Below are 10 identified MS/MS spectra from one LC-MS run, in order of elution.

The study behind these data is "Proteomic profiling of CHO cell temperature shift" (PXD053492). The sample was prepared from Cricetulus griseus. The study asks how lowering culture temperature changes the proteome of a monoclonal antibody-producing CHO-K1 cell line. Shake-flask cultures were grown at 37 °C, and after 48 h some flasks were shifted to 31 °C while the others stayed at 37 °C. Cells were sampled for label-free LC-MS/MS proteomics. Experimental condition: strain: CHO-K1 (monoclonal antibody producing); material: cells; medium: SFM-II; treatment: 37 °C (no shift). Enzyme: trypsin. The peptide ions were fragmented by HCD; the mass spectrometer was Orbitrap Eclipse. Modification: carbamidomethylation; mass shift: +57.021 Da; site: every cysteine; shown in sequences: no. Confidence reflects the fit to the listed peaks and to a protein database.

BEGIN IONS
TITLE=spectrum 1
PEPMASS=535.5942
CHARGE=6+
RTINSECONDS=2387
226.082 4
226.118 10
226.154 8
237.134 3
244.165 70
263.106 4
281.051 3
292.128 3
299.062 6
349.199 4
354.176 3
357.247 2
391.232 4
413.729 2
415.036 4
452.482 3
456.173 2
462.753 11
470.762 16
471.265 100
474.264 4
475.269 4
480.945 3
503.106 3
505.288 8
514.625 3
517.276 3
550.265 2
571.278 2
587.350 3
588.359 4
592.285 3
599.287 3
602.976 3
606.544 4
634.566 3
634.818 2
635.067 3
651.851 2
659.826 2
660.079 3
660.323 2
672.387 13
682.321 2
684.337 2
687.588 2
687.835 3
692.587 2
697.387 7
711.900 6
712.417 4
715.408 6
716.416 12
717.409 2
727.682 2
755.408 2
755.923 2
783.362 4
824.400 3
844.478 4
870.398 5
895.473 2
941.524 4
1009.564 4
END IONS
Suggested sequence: SLENETLNKEEDCHSPTSKPSKPDQPLK
Chance of being right: 0.85
Not ruled out: something unlisted [0.15]
Intensity explained: 11% | Cleavages seen: 8 of 27 | Source protein: Eukaryotic translation initiation factor 4B (Eif4b, G3IH96)
Peak labels: y6++ at 349.199, y3 at 357.247, y9++ at 505.288, b10-NH3++ at 571.278, y16+++ at 602.976, y18+++ at 684.337, y6 at 697.387, y13++ at 711.900, y14++ at 755.408, b23+++ at 870.398, y8-NH3 at 895.473, y9 at 1009.564
Probably mixed in: GAPQQIEVAR [z=2] - b3 at 226.118, b4 at 354.176, y4 at 474.264, y5 at 587.350, y6 at 715.408

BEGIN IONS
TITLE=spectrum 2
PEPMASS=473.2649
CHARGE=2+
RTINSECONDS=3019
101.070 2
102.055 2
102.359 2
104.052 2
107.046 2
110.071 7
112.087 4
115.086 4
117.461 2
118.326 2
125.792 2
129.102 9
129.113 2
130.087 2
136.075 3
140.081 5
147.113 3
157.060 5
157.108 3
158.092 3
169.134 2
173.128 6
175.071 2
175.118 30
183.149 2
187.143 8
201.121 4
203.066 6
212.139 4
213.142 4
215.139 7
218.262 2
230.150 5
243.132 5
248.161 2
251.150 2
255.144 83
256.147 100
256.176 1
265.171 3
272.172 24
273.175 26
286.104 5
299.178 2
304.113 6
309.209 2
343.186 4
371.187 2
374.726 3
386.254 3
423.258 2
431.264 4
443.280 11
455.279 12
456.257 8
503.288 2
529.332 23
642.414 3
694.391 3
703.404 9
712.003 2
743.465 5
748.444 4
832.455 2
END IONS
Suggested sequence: SDTLPLATK
Chance of being right: 0.90
Intensity explained: 14% | Cleavages seen: 5 of 8
Peak labels: y1-H2O at 129.102, y1-NH3 at 130.087, y1 at 147.113, a2 at 175.071, b2 at 203.066, y2-H2O at 230.150, y2 at 248.161, y5++ at 265.171, b3-H2O at 286.104, b3 at 304.113, y5 at 529.332, y6 at 642.414, y7 at 743.465

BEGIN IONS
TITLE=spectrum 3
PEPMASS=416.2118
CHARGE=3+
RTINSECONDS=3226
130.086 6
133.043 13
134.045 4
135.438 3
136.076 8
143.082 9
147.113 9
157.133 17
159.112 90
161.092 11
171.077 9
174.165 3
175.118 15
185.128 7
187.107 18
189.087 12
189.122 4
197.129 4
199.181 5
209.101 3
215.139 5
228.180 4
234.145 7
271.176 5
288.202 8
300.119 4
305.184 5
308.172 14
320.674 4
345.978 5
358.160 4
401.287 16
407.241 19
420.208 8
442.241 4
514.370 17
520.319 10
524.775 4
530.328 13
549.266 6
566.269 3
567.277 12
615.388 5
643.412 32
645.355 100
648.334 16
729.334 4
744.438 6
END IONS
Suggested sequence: AHVVLCFDASK
Chance of being right: 0.99
Intensity explained: 20% | Cleavages seen: 9 of 10
Peak labels: y1-NH3 at 130.086, C(cam) immonium at 133.043, C(cam) immonium isotope at 134.045, y1 at 147.113, b2 at 209.101, y2 at 234.145, y3 at 305.184, b3 at 308.172, b4 at 407.241, y4 at 420.208, b5 at 520.319, y5-H2O at 549.266, y5 at 567.277

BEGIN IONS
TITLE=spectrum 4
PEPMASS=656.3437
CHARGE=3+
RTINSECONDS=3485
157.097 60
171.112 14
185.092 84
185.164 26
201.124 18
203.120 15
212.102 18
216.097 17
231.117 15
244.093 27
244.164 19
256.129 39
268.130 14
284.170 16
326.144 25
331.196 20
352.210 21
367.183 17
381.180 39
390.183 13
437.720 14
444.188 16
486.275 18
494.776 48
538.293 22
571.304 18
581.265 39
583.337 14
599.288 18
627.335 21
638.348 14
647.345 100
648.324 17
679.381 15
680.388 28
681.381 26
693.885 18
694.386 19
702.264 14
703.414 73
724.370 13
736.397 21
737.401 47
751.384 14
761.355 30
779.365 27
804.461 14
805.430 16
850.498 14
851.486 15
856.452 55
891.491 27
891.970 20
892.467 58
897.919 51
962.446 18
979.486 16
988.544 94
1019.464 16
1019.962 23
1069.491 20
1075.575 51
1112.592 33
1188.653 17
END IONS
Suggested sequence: SPAPNNPTLSPSTPFKSPK
Chance of being right: 0.99
Intensity explained: 52% | Cleavages seen: 12 of 18
Peak labels: a2 at 157.097, b2 at 185.092, LS internal at 201.124, PN internal at 212.102, y2 at 244.164, b3 at 256.129, PNN internal at 326.144, y3 at 331.196, y6++ at 352.210, y9++ at 494.776, y10++ at 538.293, y16+++ at 571.304, b6 at 581.265, y18+++ at 627.335, y13++ at 693.885, y13++ isotope at 694.386, y6 at 703.414, b8-H2O at 761.355, b8 at 779.365, y7 at 804.461, y16++ at 856.452, y8 at 891.491, y17++ at 891.970, b10-NH3 at 962.446, b10 at 979.486, y9 at 988.544, y10 at 1075.575, y11 at 1188.653

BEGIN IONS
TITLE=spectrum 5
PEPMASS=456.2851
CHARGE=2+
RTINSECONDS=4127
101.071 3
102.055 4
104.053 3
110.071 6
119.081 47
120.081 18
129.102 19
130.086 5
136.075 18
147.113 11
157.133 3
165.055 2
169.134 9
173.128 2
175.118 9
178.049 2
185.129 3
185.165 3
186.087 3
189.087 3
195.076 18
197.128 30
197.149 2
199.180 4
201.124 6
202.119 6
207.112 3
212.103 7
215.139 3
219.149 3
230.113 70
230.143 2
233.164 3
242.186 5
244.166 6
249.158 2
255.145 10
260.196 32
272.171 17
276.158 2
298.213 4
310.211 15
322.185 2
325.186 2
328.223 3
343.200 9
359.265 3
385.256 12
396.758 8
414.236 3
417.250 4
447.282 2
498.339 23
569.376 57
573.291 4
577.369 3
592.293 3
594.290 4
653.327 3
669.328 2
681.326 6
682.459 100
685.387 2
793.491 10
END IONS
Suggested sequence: TQLALLPR
Chance of being right: 0.99
Intensity explained: 51% | Cleavages seen: 6 of 7
Peak labels: Q immonium at 101.071, LA-CO internal at 157.133, y1 at 175.118, LA internal at 185.129, a2 at 202.119, b2-H2O at 212.103, b2 at 230.113, y2-NH3 at 255.145, y2 at 272.171, LAL internal at 298.213, b3-H2O at 325.186, b3 at 343.200, y3 at 385.256, b4 at 414.236, p-H2O++ at 447.282, y4 at 498.339, y5 at 569.376, y6 at 682.459, y7-NH3 at 793.491

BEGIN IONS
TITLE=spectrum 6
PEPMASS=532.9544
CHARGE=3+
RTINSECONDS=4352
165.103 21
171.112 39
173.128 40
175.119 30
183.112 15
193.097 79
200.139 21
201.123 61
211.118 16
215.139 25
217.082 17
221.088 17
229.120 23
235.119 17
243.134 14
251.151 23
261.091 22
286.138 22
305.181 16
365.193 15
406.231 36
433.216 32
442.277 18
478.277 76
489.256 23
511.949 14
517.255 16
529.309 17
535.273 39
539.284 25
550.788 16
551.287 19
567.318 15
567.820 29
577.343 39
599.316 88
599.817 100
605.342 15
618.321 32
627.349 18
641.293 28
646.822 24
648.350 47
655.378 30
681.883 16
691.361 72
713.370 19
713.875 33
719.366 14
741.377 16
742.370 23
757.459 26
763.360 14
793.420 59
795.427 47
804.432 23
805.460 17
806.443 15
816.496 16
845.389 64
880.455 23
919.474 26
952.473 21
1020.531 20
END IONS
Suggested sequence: HIGGIVTDLSEQSLK
Chance of being right: 0.99
Intensity explained: 18% | Cleavages seen: 7 of 14 | Source protein: Protein phosphatase 1 regulatory subunit 7 (Ppp1r7, A0A8C2LDW2)
Peak labels: b2 at 251.151, b4 at 365.193, b5 at 478.277, y10-H2O++ at 551.287, b6 at 577.343, y6 at 691.361, b8 at 793.420, y8 at 919.474, y9 at 1020.531

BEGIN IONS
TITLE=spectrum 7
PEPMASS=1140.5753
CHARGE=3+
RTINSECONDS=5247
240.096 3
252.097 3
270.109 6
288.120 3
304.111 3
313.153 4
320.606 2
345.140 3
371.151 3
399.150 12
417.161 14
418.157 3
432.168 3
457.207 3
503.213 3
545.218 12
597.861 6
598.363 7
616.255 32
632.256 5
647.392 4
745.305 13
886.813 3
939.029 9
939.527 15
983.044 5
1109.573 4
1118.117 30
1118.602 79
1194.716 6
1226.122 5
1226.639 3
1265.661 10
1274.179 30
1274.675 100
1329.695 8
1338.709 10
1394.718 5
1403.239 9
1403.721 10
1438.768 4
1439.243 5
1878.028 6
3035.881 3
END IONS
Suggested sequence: [Acetyl]-ASSEQAEQPSQPSSSPGSENVVPREPLIATAVK
Chance of being right: 0.90
Intensity explained: 44% | Cleavages seen: 10 of 32 | Source protein: Peroxisomal membrane protein PEX14 (Pex14, A0A8C2N2E8)
Peak labels: b3-H2O at 270.109, b3 at 288.120, SSE internal at 304.111, SEQ internal at 345.140, b4-H2O at 399.150, b4 at 417.161, b5 at 545.218, y11++ at 597.861, y11++ isotope at 598.363, b6 at 616.255, y12++ at 647.392, b7 at 745.305, y18++ at 939.029, y18++ isotope at 939.527, y22-NH3++ at 1109.573, y22++ at 1118.117, y11 at 1194.716, y25-NH3++ at 1265.661, y25++ at 1274.179, y26-NH3++ at 1329.695

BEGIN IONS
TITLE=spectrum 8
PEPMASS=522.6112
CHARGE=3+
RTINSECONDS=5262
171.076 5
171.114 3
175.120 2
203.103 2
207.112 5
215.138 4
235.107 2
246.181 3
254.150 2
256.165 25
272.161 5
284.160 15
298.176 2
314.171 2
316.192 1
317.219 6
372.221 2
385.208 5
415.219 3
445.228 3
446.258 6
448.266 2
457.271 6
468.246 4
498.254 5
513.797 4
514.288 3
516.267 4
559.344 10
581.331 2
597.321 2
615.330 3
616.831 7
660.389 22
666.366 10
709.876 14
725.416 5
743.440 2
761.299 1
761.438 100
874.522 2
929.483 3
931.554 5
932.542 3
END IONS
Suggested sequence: FSVFRPGVLLCDR
Chance of being right: 0.90
Intensity explained: 13% | Cleavages seen: 5 of 12
Peak labels: y1 at 175.120, a2 at 207.112, b2 at 235.107, y10++ at 616.831, y11++ at 666.366, y12++ at 709.876, y8 at 929.483

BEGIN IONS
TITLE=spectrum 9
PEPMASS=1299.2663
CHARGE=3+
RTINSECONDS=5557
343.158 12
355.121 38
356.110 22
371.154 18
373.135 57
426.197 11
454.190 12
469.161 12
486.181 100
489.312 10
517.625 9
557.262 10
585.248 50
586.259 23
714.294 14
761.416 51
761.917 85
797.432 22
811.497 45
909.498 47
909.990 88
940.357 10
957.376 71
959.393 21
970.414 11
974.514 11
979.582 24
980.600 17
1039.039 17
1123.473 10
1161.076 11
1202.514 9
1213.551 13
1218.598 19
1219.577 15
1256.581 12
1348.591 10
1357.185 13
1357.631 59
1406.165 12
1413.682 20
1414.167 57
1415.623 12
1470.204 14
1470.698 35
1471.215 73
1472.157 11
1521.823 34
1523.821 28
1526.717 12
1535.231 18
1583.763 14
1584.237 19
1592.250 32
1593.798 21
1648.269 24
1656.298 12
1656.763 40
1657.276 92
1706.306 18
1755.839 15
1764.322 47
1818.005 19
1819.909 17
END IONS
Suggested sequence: [Acetyl]-AEQDVENELLDYDEDEEPQAPQESTPAPPKKDVK
Chance of being right: 0.90
Intensity explained: 43% | Cleavages seen: 11 of 33
Peak labels: a3 at 343.158, b3 at 371.154, EQD internal at 373.135, EPQA internal at 426.197, b4-NH3 at 469.161, b4 at 486.181, y4 at 489.312, b5 at 585.248, b6 at 714.294, y14++ at 761.416, y14++ isotope at 761.917, y7 at 811.497, y17++ at 909.498, b8-NH3 at 940.357, b8 at 957.376, y9 at 979.582, y24-NH3++ at 1348.591, y25++ at 1413.682, y26++ at 1470.204, y26++ isotope at 1470.698, y14 at 1521.823, y29++ at 1656.298, y17 at 1818.005

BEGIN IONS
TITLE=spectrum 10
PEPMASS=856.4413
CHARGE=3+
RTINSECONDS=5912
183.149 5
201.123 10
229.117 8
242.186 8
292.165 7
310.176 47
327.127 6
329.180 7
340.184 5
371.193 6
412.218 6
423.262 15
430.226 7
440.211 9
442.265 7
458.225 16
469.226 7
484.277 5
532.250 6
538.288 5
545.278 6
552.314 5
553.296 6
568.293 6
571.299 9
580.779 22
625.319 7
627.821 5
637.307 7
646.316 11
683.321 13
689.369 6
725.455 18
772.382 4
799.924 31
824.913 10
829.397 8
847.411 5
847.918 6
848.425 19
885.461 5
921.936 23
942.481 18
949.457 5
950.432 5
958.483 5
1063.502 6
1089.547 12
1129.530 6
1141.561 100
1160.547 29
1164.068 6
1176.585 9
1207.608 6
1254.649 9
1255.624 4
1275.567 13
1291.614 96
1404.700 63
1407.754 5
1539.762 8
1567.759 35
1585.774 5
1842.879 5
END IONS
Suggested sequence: LKAELGIPLEEVDPNEMHYLTR
Chance of being right: 0.90
Intensity explained: 18% | Cleavages seen: 9 of 21 | Source protein: Isopentenyl-diphosphate Delta-isomerase 1 (Idi1, G3GR90)
Peak labels: b2 at 242.186, b4 at 442.265, y8++ at 532.250, y4 at 552.314, y9++ at 580.779, y5 at 689.369, b7 at 725.455, y15++ at 921.936, y7 at 949.457, y8 at 1063.502, y9 at 1160.547, y10 at 1275.567, b13 at 1407.754, y15 at 1842.879
Probably mixed in: DIISRDELFSDIYK [z=2] - b2 at 229.117, y2 at 310.176, y3 at 423.262, y4 at 538.288, y5 at 625.319, y6 at 772.382, b8 at 942.481, b10 at 1176.585, b11 at 1291.614, b12 at 1404.700, b13 at 1567.759